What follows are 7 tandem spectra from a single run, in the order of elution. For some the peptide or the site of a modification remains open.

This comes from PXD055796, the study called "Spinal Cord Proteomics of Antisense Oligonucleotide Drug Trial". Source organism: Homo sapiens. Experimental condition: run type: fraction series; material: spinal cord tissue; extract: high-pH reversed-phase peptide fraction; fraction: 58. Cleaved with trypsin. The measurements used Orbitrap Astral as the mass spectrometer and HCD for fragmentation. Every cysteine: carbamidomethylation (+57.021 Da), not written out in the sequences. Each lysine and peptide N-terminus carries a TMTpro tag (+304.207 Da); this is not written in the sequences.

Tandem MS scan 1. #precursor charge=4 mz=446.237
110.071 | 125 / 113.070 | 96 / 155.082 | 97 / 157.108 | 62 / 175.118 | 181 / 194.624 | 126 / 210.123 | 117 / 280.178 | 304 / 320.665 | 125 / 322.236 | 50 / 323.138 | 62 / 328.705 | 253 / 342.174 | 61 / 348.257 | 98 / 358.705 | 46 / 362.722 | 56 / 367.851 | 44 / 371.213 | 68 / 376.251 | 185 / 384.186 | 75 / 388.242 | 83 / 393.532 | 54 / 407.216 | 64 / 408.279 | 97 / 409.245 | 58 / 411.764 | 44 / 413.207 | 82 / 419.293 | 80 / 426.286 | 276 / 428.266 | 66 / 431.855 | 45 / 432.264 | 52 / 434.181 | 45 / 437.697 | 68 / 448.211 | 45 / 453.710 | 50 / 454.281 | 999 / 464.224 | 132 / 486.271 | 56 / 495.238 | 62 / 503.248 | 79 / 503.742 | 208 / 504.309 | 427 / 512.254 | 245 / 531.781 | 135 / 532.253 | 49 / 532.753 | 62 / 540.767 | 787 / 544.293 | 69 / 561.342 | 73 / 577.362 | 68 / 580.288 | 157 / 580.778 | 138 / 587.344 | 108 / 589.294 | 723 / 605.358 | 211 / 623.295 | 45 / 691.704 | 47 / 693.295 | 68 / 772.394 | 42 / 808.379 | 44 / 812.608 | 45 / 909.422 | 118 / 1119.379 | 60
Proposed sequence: AAGTPGPTGQHDGRR (confidence 0.98)
Chemical formula: C67[13C]7H121N25[15N]2O24; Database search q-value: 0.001; Precursor neutral mass: 1780.919 Da
Fragment assignments: 540.767 [y10^2], 589.294 [y11^2], 504.309 [b3], 512.254 [y9^2], 605.358 [b4], 503.742 [y9-NH3^2], 376.251 [b1], 175.118 [y1], 580.288 [y11-H2O^2], 580.778 [y11-NH3^2], 194.624 [y3^2], 110.071 [imm H], 320.665 [y5^2], 909.422 [y8-NH3], 587.344 [b4-H2O], 348.257 [a1], 155.082 [internal PG], 388.242 [y3], 413.207 [y7^2], 419.293 [a2], 503.248 [y9-H2O^2], 384.186 [internal PTGQ], 577.362 [a4], 371.213 [y3-NH3], 532.753 [y10-NH3^2 M+1], 157.108 [y1-H2O], 532.253 [y10-NH3^2], 623.295 [y5-NH3], 808.379 [y7-NH3]

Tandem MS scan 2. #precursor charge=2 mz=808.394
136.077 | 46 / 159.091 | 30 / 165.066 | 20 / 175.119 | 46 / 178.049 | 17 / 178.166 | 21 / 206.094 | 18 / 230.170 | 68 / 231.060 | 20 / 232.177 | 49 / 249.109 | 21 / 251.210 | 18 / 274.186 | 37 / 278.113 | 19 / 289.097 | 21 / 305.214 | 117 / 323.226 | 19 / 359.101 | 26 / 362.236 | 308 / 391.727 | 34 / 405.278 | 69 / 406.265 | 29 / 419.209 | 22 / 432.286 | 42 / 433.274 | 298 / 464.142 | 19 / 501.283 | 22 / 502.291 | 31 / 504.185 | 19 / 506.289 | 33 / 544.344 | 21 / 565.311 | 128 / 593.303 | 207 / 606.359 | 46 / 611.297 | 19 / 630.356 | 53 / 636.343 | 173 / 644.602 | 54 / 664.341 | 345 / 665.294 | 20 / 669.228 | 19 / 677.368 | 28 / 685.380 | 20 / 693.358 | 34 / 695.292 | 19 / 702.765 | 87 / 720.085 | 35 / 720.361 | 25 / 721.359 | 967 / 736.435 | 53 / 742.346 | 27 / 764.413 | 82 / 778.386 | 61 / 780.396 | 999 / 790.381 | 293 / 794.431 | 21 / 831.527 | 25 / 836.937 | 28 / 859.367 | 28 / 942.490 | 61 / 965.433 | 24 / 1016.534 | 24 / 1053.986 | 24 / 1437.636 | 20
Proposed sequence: no peptide assigned
Precursor neutral mass: 1614.773 Da

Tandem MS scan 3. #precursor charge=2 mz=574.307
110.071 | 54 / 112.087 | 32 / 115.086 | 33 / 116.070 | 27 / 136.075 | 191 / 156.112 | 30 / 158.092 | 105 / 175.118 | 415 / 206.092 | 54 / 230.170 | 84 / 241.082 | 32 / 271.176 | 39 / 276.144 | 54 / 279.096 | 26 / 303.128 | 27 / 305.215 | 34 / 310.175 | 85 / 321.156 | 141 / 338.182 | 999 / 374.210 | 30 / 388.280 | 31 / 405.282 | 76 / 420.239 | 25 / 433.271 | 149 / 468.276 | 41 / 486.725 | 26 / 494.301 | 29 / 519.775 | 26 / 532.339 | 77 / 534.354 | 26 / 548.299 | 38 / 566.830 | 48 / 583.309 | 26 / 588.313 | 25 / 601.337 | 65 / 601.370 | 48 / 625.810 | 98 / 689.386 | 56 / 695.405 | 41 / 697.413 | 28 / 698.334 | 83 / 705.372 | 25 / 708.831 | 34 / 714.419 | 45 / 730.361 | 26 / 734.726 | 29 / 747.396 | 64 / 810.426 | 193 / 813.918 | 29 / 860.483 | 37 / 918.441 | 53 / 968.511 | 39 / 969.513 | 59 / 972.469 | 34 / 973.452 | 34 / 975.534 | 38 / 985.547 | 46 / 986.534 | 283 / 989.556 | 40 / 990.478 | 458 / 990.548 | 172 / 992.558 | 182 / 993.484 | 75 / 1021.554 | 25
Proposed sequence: no confident match
Precursor neutral mass: 1146.599 Da

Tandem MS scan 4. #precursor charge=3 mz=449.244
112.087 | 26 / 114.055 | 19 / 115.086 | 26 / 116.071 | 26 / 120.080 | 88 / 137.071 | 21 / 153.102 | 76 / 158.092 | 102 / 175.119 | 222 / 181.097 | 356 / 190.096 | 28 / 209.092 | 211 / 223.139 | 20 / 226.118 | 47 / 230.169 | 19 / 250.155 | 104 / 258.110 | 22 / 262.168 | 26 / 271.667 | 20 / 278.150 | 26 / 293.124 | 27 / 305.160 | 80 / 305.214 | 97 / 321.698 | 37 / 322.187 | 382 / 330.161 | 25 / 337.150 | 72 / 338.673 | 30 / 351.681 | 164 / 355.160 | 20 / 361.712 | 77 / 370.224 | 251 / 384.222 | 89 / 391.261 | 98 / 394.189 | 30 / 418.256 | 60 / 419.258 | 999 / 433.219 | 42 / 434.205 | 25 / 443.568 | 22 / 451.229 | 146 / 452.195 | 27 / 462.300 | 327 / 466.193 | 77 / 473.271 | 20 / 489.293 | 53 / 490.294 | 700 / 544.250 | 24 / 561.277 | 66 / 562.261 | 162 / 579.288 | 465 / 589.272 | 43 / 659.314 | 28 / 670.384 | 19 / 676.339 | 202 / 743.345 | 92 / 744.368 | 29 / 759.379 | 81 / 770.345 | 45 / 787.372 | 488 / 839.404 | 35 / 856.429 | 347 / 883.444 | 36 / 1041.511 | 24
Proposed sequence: unassigned
Precursor neutral mass: 1344.710 Da

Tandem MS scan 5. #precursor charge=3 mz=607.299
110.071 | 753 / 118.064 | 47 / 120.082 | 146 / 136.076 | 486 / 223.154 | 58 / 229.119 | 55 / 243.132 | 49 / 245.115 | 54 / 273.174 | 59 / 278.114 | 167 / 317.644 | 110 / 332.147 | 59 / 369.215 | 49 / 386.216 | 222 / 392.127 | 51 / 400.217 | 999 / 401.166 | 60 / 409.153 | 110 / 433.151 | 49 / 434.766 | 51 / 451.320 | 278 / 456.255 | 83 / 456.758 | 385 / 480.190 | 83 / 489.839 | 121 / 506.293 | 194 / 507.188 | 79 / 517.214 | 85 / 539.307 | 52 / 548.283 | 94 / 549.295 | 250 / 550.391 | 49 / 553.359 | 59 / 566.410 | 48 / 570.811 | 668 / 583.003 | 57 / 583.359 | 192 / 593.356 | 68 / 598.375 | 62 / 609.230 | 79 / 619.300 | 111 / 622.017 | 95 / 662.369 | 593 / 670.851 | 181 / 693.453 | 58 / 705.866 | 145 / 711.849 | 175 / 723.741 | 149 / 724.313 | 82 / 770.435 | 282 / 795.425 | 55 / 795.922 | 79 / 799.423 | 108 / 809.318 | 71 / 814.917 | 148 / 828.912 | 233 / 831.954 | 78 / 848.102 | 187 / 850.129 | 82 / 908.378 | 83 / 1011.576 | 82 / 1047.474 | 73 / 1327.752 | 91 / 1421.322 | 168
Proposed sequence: unidentified
Precursor neutral mass: 1818.875 Da

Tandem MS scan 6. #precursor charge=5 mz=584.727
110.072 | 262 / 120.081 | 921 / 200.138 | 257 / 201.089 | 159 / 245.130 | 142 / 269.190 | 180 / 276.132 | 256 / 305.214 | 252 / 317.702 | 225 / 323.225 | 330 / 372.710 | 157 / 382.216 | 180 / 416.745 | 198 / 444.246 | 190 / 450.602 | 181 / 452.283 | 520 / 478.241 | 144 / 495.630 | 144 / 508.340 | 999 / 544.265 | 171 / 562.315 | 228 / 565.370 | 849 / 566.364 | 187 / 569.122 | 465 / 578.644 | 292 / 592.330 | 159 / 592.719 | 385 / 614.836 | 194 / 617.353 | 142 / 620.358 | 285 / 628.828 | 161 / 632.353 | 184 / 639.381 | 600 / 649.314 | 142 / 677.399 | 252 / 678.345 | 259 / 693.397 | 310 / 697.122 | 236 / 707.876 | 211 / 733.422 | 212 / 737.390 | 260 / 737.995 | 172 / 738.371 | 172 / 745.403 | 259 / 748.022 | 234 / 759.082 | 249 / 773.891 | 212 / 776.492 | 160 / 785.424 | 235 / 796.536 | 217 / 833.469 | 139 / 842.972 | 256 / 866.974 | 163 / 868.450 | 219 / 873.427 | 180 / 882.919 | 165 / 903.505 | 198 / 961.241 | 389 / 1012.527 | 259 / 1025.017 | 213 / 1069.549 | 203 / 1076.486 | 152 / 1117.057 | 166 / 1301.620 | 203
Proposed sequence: not identified
Precursor neutral mass: 2918.599 Da

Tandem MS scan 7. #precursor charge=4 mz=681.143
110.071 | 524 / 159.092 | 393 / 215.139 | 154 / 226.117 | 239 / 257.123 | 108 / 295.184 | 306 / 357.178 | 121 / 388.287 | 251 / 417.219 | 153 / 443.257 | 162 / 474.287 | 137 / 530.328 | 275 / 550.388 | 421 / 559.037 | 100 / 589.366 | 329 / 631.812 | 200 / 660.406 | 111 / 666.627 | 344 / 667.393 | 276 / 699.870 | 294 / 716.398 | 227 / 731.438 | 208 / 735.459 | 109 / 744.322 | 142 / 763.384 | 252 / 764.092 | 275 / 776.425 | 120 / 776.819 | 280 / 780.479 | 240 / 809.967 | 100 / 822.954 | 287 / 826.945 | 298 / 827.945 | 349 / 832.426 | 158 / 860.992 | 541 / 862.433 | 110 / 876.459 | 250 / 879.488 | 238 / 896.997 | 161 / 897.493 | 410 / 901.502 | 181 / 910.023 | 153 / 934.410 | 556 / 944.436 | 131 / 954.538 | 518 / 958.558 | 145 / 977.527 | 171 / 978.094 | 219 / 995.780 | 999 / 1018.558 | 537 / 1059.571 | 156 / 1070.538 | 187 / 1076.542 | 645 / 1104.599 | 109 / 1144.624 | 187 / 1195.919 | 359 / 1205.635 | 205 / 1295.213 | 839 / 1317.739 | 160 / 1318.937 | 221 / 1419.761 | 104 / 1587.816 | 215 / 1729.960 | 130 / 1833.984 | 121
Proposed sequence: no reliable match
Precursor neutral mass: 2720.543 Da
Part of the spectrum fits: DVDEIEAWISEK, 3+, precursor 681.37. Ions: 667.393 [y3], 763.384 [b4], 780.479 [y4], 876.459 [b5], 1076.542 [b7]